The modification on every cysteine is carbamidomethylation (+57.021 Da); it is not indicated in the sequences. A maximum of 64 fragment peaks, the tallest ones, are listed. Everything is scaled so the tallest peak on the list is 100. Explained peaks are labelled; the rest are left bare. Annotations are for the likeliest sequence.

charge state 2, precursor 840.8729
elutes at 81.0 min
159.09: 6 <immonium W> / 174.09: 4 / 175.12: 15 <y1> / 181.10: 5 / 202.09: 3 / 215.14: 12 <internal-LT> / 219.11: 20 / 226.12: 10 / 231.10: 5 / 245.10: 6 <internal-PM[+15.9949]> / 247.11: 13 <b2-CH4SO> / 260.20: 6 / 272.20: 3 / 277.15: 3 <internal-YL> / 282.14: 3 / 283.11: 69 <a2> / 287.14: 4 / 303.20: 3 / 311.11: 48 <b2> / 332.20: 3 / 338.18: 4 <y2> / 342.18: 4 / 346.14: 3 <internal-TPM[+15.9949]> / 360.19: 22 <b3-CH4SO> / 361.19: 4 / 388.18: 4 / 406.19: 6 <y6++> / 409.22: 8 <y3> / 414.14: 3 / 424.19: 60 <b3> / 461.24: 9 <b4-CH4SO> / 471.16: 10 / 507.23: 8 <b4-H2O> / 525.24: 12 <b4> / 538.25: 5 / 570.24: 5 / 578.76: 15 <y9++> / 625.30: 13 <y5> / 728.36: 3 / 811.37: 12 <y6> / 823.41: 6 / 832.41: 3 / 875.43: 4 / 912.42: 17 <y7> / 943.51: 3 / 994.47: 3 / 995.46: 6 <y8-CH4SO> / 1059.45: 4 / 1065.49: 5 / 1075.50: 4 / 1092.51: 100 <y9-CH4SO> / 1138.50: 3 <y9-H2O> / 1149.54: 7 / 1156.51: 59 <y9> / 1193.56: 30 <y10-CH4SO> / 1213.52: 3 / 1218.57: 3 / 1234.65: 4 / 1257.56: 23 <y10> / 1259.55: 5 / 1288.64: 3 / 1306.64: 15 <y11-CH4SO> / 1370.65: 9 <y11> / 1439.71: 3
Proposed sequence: M[+15.9949]YLTPM[+15.9949]TWSEAYR 99%
Mods: oxidation on M1 and oxidation on M6
Elemental formula: C75H109N17O23S2
Theoretical neutral mass: 1679.7324 Da
Precursor mass error: -0.7 ppm
Share of listed intensity explained: 78%
From protein: Multi-binding protein (BmMBP, Q0KKW8)
Protein's organism: Bombyx mori

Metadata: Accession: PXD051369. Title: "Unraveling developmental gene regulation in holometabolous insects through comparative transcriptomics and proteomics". The sample derives from Bombyx mori. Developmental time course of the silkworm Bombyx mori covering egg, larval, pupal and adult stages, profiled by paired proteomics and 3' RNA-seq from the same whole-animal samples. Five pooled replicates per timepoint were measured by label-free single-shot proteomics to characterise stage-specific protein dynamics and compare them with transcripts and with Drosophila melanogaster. Sample details: material: whole animal; time: pupa, day 3 post-pupation; stage: pupa. Protease for the digest: trypsin. The peptide ions were fragmented by HCD; the mass spectrometer was Orbitrap Exploris 480.